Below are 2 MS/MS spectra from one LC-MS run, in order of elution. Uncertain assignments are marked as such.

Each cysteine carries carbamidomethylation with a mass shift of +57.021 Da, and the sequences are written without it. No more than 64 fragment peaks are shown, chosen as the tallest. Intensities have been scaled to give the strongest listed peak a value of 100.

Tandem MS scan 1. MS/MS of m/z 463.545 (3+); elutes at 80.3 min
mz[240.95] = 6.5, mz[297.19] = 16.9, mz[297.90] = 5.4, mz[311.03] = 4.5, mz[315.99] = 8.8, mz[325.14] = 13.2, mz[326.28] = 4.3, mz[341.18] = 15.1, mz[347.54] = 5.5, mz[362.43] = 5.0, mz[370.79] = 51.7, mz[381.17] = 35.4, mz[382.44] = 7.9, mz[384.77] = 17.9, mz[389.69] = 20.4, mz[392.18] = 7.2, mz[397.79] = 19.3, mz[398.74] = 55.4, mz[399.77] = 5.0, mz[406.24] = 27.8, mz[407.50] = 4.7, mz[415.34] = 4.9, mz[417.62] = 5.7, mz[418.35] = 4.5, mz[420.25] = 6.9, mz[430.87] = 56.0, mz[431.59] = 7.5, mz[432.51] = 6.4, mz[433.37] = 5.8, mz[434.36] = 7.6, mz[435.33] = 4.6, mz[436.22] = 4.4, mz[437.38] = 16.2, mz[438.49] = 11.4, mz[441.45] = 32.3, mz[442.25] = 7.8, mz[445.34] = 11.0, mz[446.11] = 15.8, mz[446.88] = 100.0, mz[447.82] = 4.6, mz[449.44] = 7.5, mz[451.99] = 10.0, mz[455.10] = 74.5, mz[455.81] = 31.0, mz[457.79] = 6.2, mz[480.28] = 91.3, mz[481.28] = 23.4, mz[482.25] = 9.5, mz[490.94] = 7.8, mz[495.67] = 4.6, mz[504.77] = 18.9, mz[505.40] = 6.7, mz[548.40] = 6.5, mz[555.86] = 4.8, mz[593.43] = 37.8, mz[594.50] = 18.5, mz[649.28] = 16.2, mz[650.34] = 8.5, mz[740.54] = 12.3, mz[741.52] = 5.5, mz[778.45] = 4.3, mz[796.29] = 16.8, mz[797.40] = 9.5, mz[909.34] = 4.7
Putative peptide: T[Phospho]HSDQFLVSFK - leaning; THS[Phospho]DQFLVSFK - doubtful
These differ only in where the modification sits.
Measured neutral mass: 1387.613 Da
Explained peaks for the leading candidate: y5++ = 297.19; b5++ = 325.14; y6++ = 370.79; y3 = 381.17; b6-H2O++ = 389.69; b6++ = 398.74; b3 or b7-H3PO4++ = 406.24; precursor-H3PO4+++ = 430.87; b7++ = 455.10; y4 = 480.28; y4 isotope = 481.28; b8++ = 504.77; b9++ = 548.40; y5 = 593.43; y5 isotope = 594.50; b5 = 649.28; b5 isotope = 650.34; y6 = 740.54; y6 isotope = 741.52; b6 = 796.29; b6 isotope = 797.40; b7 = 909.34

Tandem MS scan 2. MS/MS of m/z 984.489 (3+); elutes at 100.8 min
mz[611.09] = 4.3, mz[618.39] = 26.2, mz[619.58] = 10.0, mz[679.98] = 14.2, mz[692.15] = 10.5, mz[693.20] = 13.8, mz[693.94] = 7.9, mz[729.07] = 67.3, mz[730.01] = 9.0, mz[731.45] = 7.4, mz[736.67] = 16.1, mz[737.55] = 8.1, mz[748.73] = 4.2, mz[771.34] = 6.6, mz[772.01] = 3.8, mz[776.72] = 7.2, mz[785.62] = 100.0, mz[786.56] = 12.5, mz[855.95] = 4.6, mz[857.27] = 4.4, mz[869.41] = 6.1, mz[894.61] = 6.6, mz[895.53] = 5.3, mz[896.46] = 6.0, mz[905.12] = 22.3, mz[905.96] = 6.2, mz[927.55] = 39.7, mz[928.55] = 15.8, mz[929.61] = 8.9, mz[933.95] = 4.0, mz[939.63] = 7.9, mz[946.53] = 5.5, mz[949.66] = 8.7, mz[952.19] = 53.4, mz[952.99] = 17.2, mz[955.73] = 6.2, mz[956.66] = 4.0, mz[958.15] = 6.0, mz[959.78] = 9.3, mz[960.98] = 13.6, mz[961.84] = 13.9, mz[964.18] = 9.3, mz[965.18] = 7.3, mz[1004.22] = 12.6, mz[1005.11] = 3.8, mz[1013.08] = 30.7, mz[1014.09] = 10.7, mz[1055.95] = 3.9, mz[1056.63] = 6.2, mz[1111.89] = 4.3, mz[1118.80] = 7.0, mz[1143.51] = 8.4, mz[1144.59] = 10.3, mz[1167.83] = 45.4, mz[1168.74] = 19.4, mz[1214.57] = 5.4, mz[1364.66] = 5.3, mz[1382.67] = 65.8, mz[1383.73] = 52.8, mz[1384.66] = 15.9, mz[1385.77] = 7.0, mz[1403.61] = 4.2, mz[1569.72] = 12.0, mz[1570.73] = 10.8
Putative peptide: RRGSGSVDET[Phospho]LFALPAASEPVIPSSAEK - tentative; RRGSGS[Phospho]VDETLFALPAASEPVIPSSAEK - doubtful; RRGS[Phospho]GSVDETLFALPAASEPVIPSSAEK - doubtful
These differ only in where the modification sits.
Measured neutral mass: 2950.445 Da
Explained peaks for the leading candidate: y6 = 618.39; y6 isotope = 619.58; b13-H3PO4++ = 679.98; y14++ = 692.15; b12++ = 693.20; b13++ = 729.07; y7 = 731.45; b14-H3PO4++ = 736.67; y15++ = 748.73; b14++ = 785.62; b17-H3PO4++ = 855.95; b17++ or y18-H2O++ = 905.12; y9 = 927.55; y9 isotope = 928.55; b18-H2O++ = 939.63; precursor-H3PO4+++ = 952.19; y19-H3PO4++ = 955.73; b19-H3PO4++ = 964.18; b19-H2O++ or y19++ = 1004.22; b19++ = 1013.08; y10 = 1056.63; b22-H3PO4++ = 1118.80; y11 = 1143.51; b22++ = 1167.83; y12 = 1214.57; y14 = 1382.67; y14 isotope = 1383.73; b14 = 1569.72; b14 isotope = 1570.73

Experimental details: The sample was sourced from Mus musculus. The study asks how aging changes the heart proteome and phosphoproteome in mice, and whether the mitochondria-targeted peptide elamipretide (SS-31) reverses these changes. Hearts from young mice, old mice, and old mice treated with elamipretide for 8 weeks were analysed by label-free shotgun proteomics. Experimental condition: material: heart; extract: phosphopeptide enrichment (Fe-IMAC); method: LTQ Orbitrap Velos, CID ion trap MS/MS. Proteins were proteolysed with trypsin. Fragmentation used: CID. Expect fragment mass errors of up to 0.5 m/z.